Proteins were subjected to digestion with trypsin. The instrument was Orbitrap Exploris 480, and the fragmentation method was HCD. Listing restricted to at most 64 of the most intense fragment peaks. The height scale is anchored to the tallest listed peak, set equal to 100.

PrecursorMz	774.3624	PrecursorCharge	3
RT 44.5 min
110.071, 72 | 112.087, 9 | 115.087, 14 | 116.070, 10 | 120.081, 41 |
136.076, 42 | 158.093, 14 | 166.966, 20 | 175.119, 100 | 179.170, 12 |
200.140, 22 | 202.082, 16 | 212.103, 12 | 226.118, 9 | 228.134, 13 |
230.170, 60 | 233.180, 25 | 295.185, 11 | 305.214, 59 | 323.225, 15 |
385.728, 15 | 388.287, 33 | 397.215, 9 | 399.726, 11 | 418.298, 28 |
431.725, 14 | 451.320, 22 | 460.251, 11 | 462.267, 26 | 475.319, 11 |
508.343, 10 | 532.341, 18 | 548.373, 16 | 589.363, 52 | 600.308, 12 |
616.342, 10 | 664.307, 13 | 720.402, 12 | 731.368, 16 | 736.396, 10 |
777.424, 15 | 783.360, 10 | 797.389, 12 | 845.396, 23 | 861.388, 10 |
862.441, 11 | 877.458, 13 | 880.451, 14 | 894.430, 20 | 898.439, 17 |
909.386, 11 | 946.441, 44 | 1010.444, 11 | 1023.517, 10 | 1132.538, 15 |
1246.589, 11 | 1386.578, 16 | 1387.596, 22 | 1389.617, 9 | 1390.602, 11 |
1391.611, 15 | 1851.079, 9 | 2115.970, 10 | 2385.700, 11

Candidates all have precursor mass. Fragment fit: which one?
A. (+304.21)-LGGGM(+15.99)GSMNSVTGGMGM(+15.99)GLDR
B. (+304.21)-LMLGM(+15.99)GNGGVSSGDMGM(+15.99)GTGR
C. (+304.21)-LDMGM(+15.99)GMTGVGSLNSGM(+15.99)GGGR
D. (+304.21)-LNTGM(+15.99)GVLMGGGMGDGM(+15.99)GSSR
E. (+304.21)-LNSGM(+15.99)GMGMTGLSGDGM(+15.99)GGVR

(+304.21)-LGGGM(+15.99)GSMNSVTGGMGM(+15.99)GLDR, choice A.

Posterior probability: 0.95
Explained peaks:
112.087 → immonium R-NH3
158.093 → y1-NH3
175.119 → y1
305.214 → tag ion
418.298 → b1
460.251 → y4
475.319 → b2
532.341 → b3
589.363 → b4
600.308 → y6-CH4SO
664.307 → y6
736.396 → b5
845.396 → y9-CH4SO
862.441 → b7-H2O
880.451 → b7
909.386 → y9
946.441 → y10-CH4SO
1010.444 → y10
1132.538 → y12-CH4SO
1246.589 → y13-CH4SO